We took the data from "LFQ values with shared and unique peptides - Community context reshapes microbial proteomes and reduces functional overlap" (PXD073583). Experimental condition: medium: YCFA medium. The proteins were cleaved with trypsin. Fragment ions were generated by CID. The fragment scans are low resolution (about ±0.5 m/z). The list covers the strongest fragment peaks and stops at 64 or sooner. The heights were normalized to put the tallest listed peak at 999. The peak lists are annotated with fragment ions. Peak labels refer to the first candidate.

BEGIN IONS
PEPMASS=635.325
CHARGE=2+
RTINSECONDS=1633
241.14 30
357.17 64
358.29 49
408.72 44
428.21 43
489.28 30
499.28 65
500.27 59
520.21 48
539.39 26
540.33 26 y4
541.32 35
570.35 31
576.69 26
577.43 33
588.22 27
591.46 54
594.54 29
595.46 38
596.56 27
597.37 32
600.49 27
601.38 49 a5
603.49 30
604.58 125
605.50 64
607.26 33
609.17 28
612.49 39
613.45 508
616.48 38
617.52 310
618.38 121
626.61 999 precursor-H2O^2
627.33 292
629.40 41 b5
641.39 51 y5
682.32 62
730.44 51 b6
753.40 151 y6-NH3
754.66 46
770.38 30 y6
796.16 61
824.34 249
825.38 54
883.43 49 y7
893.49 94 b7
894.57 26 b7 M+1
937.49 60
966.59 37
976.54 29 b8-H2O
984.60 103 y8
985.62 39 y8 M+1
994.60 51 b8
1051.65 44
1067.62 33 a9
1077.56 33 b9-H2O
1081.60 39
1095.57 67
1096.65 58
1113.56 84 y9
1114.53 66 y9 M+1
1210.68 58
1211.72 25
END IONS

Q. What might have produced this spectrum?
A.
1) RETLETYTTR, probability 99%